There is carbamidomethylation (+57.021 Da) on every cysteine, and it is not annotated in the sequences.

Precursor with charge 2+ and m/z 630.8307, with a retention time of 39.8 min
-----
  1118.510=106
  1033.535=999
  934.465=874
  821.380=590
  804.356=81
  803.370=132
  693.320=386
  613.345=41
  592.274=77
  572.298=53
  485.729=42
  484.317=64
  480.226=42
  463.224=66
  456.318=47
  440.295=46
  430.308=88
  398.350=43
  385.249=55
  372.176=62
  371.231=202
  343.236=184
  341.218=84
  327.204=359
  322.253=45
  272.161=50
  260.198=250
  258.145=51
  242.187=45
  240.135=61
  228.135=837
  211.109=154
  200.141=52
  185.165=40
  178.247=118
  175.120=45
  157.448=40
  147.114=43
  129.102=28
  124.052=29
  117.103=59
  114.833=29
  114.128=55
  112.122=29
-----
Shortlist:
1. VQVIQTENSSR | 0.99
Mods: none
Calculated monoisotopic mass: 1259.6470 Da
Precursor mass error: -0.1 ppm
Matched intensity: 71%
Bond coverage: 7 of 10
Taxon: Caenorhabditis elegans
Observed mass: 1259.647 Da
Stretches of unproven order: V1-Q2, N8-S10
Peak labels: 175.12 = y1, 200.14 = a2, 211.11 = b2-NH3, 228.14 = b2, 327.20 = b3, 341.22 = int QVI, 440.30 = b4, 463.22 = y4, 572.30 = y10-H2O++, 592.27 = y5, 693.32 = y6, 803.37 = y7-H2O, 804.36 = y7-NH3, 821.38 = y7, 934.47 = y8, 1033.54 = y9

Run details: Sample organism: Caenorhabditis elegans. Sample details: material: whole body; genotype: wild type; treatment: Escherichia coli OP50 (control); time: 12 h post L4 (young adult); medium: peptone-free medium plates. Cleavage enzyme: trypsin. The peptide ions were fragmented by HCD; the mass spectrometer was Orbitrap Fusion Lumos.